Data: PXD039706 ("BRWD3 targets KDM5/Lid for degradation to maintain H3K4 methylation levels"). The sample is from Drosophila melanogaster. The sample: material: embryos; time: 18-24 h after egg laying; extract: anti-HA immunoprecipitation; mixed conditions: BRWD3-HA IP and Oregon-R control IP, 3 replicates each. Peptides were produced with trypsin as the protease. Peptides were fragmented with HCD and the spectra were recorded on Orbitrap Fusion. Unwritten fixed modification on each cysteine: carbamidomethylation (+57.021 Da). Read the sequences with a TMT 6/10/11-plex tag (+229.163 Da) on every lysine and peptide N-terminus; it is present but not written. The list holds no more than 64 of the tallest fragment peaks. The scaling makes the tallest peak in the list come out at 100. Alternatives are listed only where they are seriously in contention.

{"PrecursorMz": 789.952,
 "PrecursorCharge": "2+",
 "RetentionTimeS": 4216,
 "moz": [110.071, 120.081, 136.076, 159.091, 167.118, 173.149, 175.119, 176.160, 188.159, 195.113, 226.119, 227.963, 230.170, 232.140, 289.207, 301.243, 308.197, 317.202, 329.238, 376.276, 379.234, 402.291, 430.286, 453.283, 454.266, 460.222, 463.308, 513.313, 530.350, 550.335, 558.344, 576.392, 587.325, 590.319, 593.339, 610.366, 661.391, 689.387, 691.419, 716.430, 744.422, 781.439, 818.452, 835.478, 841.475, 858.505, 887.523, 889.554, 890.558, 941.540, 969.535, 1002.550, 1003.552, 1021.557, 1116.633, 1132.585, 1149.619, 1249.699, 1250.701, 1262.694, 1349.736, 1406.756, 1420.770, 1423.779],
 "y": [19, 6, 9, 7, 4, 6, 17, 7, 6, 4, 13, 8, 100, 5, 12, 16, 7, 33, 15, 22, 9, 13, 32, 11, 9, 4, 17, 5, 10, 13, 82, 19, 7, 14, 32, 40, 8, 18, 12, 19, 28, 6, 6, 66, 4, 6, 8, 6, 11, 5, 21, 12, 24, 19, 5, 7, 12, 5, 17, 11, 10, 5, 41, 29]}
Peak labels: y1 at 175.119, y2 at 232.140, y5 at 513.313, y6 at 610.366, y8 at 835.478, y9 at 1021.557, y10 at 1149.619, y11 at 1262.694, b1 at 317.202, b2 at 430.286, b3 at 558.344, b4 at 744.422, b5 at 841.475, b6 at 969.535, y6-NH3 at 593.339, y8-NH3 at 818.452, y10-NH3 at 1132.585, a1 at 289.207, a2 at 402.291, a3 at 530.350, a4 at 716.430, a6 at 941.540, prec-NH3²⁺ at 781.439, internal PP-CO at 167.118, internal PP at 195.113, internal PQ at 226.119, internal PPL at 308.197, internal PPLA at 379.234, imm. W at 159.091, intact tag at 230.170
Plausible peptides:
#1 SIQWPQPPLAGR, high
PTMs: only the fixed ones
Calculated mass: 1577.8881 Da
Cleavages seen: 9 of 11
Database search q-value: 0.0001
Source protein: Unconventional myosin ID (Myo31DF, Q23978)
Location: 754-765
Species: Drosophila melanogaster
Neutral mass: 1577.889 Da